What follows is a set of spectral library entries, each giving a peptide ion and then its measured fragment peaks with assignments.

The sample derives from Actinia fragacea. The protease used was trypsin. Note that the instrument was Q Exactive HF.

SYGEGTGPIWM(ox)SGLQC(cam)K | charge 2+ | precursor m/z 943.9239
129.102 126 y1-H2O
187.070 263 internal-GE
200.125 134
209.309 144
210.047 211
210.059 576
222.837 153
223.107 805 a2
235.341 149
237.924 134
251.101 347 b2
291.434 122
299.134 120
307.142 627 y2
308.121 143 b3
312.307 138
327.014 164
375.353 125
380.229 135
417.189 250 y3-H2O
418.172 365 y3-NH3
419.151 159 b4-H2O
435.198 271 y3
567.236 154
577.219 169 b6-H2O
605.301 306 y5
616.235 149
618.294 154 y10^2+
634.251 151
692.336 819 y6
728.073 132
775.365 300
819.236 136
839.369 465 y7
961.448 376 y8-CH4SO
1025.449 999 y8
1081.624 142
1120.078 169
1171.574 235
1228.603 312 y11-CH4SO
1235.576 485 y10
1292.603 677 y11
1329.648 188 y12-CH4SO
1386.677 205 y13-CH4SO
1394.655 218
1450.673 312 y13
1657.923 149
1872.396 164
Confidence: 0.99

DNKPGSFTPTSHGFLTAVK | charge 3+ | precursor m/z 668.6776
110.071 165 H immonium
120.080 48 F immonium
129.102 999 y1-H2O
130.086 101 y1-NH3
147.112 198 y1
155.081 53 internal-PG
204.133 42
209.091 45
210.027 31
226.118 200
230.076 56 b2
236.102 68
242.112 84 internal-PGS
243.144 41 internal-NK
246.180 85 y2
305.180 100
317.217 35 y3
323.133 247
340.160 53 b3-H2O
341.144 94 b3-NH3
352.142 60
358.171 31 b3
361.185 61
371.169 38
380.137 288
389.180 53 internal-PGSF
418.263 48 y4
436.751 69 y8^2+
465.227 37
472.217 132
480.265 32 y9^2+
490.227 83 internal-PGSFT
493.219 127
547.747 70
579.316 118 y11^2+
592.318 55 y17^3+
629.840 44 y12^2+
656.284 40
656.817 53
662.998 35 precursor-NH3^3+
678.414 36 y6
681.283 72
692.333 41
701.338 32
735.435 151 y7
775.403 56 y15^2+
814.922 91 y16-H2O^2+
823.926 496 y16^2+
835.399 41 b16-H2O^2+
844.345 191
847.389 29 b8
871.419 29
872.495 72 y8
912.445 38
957.430 143
959.527 68 y9
1011.519 50
1032.386 42
1060.569 40 y10
1139.619 30 y11-H2O
1157.626 384 y11
1229.586 28
1258.674 69 y12
1401.674 44
Confidence: 0.99